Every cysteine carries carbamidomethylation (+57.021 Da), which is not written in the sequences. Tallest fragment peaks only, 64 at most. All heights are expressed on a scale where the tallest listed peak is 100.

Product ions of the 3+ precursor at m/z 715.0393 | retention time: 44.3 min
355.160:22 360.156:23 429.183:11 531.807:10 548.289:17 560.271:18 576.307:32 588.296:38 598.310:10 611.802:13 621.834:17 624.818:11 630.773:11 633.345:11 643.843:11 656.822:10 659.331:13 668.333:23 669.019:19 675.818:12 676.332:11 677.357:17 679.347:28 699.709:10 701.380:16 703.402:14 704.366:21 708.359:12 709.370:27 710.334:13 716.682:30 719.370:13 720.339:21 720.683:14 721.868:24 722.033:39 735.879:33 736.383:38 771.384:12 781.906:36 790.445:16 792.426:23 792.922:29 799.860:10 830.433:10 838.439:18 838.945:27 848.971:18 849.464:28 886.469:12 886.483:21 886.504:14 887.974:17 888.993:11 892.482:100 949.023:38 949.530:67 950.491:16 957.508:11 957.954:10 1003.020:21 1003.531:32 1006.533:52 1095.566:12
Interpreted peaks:
y5: 588.296
y6: 701.380
y10++: 621.834
y11++: 679.347
y12++: 735.879
y13++: 792.426
y14++: 848.971
y15++: 892.482
y16++: 949.023
y17++: 1006.533
b3: 360.156
b5: 560.271
b10++: 576.307
b12++: 721.868
b4-H2O: 429.183
p-NH3+++: 709.370
int PEQ: 355.160
y12++ isotope: 736.383
y13++ isotope: 792.922
y16++ isotope: 949.530
Proposed sequence: MDISLILDHIYQLPEQSK [99%]
Molecular formula: C96H155N23O30S; Calculated monoisotopic mass: 2142.1031 Da; Matched intensity: 48%; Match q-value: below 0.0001; Residues whose order the peaks leave open: H9-I10, Y11-Q12, P14-K18

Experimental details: The sample comes from Flavobacterium sp. F52. Cultures harvested at mid-late growth, lysed by boiling in LDS buffer, single SDS-PAGE gel band excised, reduced/alkylated, trypsin digested; nanoLC-ESI-MS/MS on Orbitrap Fusion, 60 min gradient, 25 cm column; MaxQuant LFQ. Experimental condition: strain: DSM2064 (UW101); material: whole cells; medium: minimal A medium with xyloglucan. Protease used: trypsin. Data acquired on Orbitrap Fusion.